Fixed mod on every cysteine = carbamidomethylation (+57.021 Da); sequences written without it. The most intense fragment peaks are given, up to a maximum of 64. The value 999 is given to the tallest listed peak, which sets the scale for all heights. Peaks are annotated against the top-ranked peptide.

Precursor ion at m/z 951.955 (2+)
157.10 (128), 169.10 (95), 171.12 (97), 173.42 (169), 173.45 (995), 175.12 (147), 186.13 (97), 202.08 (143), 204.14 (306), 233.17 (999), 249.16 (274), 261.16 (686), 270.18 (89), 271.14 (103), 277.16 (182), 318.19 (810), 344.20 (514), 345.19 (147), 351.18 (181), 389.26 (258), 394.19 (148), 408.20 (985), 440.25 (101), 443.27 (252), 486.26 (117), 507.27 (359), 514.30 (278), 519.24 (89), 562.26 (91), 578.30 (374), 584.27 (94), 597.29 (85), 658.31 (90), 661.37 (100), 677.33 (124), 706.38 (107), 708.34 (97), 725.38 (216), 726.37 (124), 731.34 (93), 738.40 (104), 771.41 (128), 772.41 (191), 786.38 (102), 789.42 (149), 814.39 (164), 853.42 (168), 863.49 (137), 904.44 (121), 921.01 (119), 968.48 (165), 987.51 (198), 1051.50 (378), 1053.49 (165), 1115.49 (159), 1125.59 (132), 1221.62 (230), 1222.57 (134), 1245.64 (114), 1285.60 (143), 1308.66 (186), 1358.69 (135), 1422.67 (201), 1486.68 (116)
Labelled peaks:
y2 204.14
y3 351.18
y4 408.20
y5 507.27
y6 578.30
y7 725.38
y8 853.42
y9 968.48
y10 1115.49
y12 1285.60
y14 1486.68
b2 261.16
b3 318.19
y2-H2O 186.13
y4-CH4SO 344.20
y5-CH4SO 443.27
y7-NH3 708.34
y10-CH4SO 1051.50
b8-NH3 771.41
a2 233.17
internal IG 171.12
internal NS 202.08
internal GVN 271.14
Best candidate: FIGVNSGIM(ox)DQFAVGM(ox)GK
Assignment confidence: very strong
Also possible: none
PTMs: oxidation on M9 and oxidation on M16
Intensity explained: 53%
Bonds covered: 13 of 17
From protein: Galactokinase (galK, Q8RHD0)
Protein positions: 165-182
Organism: Fusobacterium nucleatum
Neutral mass: 1901.895 Da

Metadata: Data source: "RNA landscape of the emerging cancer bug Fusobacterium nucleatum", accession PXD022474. The origin of the sample is Fusobacterium nucleatum subsp. nucleatum ATCC 23726. Recorded for this sample: strain: ATCC 23726. Enzyme: trypsin. Spectra were acquired by HCD fragmentation; the instrument was Orbitrap Fusion.